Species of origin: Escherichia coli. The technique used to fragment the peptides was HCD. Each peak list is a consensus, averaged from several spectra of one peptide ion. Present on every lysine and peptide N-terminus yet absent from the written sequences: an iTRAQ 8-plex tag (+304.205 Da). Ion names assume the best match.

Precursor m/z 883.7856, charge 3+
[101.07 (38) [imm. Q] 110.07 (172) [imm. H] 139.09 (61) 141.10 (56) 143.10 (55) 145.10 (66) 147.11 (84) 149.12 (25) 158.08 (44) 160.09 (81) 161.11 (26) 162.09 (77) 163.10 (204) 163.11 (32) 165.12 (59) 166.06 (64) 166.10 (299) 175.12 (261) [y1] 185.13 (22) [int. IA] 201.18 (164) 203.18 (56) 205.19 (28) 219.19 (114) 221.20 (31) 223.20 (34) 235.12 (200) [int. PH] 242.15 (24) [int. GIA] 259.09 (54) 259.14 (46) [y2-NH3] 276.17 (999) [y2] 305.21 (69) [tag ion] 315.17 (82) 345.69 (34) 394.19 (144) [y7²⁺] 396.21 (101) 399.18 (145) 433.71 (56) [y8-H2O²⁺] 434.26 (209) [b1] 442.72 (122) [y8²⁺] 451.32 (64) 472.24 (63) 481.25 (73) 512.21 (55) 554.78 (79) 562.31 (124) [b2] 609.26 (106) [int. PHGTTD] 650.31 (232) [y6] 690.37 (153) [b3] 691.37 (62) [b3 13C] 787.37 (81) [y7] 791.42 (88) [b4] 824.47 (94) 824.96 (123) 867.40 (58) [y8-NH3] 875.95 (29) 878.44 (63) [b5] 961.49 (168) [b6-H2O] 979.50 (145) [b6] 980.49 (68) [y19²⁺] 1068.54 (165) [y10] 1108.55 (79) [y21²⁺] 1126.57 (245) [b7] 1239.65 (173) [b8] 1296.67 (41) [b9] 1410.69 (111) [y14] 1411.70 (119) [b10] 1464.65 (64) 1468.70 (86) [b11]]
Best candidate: EQQTSTFLGN[Deamidated]GIAIPHGTTDTR
Assignment confidence: 0.99
Modifications: deamidation on N10; Chemical formula: C106[13C]7H181N32[15N]O40; Calculated mass: 2648.3349 Da; Bonds covered: 17 of 21; Protein: Multiphosphoryl transfer protein (fruB, P69811); Residues: 47-68; Protein's organism: Escherichia coli